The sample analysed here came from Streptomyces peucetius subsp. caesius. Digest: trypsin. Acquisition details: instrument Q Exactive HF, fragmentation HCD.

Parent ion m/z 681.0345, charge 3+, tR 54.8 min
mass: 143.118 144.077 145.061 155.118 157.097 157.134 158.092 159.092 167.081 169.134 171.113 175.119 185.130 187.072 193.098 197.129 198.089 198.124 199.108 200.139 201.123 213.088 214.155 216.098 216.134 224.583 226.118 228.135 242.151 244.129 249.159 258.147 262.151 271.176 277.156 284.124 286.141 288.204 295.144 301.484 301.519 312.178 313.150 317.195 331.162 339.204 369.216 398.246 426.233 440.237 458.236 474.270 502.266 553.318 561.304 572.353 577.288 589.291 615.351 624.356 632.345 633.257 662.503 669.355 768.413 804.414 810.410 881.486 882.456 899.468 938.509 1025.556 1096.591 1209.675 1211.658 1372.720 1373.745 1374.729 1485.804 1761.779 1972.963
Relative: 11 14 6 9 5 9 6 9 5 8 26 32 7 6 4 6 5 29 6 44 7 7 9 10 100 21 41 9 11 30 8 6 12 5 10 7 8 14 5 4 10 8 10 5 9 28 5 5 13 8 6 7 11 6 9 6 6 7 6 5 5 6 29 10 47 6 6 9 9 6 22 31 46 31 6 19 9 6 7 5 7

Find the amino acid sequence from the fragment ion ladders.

Given a precursor m/z of 681.0345 and a charge of 3+, the neutral mass equals 2040.082 Da.

Reading from the C-terminal end, the y series starts at water plus a proton (19.018):
y1 175.119: +156.101 = R
y2 312.178: +137.059 = H
y3 440.237: +128.059 = Q
y4 553.318: +113.081 = L/I
y5 624.356: +71.038 = A
y7 768.413: +144.057 = maybe G + S; order not shown
y8 881.486: +113.073 = L/I
y9 938.509: +57.023 = G
y10 1025.556: +87.047 = S
y11 1096.591: +71.035 = A
y12 1209.675: +113.084 = L/I
y13 1372.720: +163.045 = Y
y14 1485.804: +113.084 = L/I
MH+ minus the last y ion: 555.28 = an unresolved gap

b series, read from the N-terminus, beginning at a proton (1.007):
b1 145.061: +144.054 = S with the terminal +57.02
b2 244.129: +99.068 = V
b3 331.162: +87.033 = S
b ion 669.355: +338.193 = an unresolved gap

Given the precursor mass, the b ion at 331.162 and the y ion at 1485.804 break bonds that are 225.13 apart: maybe K + P, or P + Q; order not shown

From these steps alone: [Carbamidomethyl]-SVS<gap 225.13>LYLASGL<gap 144.057>ALQHR. Mass does not tell L from I, so L stands for either.

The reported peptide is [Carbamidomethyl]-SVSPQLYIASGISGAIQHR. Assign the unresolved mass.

225.13 Da is PQ, whose residues add up to 225.111.
144.057 Da is SG, whose residues add up to 144.053.
Whole peptide: calculated 2040.075 Da, measured 2040.082.

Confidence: 85%
Assigned peaks: internal-GI-CO at 143.118; b1 at 145.061; internal-IA-CO at 157.134; y1-NH3 at 158.092; internal-GI at 171.113; y1 at 175.119; internal-IA at 185.130; internal-ASG-H2O at 198.089; internal-IS at 201.123; internal-QL-CO at 214.155; internal-ASG at 216.098; a2 at 216.134; b2-H2O at 226.118; internal-QL at 242.151; b2 at 244.129; internal-LY-CO at 249.159; internal-SGI at 258.147; internal-LY at 277.156; y2 at 312.178; b3-H2O at 313.150; b3 at 331.162; internal-PQL at 339.204; internal-SPQL at 426.233; y3 at 440.237; internal-PQLY at 502.266; y4 at 553.318; internal-PQLYI at 615.351; y5 at 624.356; b6 at 669.355; y7 at 768.413; y8 at 881.486; y17++ at 899.468; y9 at 938.509; y10 at 1025.556; y11 at 1096.591; y12 at 1209.675; y13 at 1372.720; y14 at 1485.804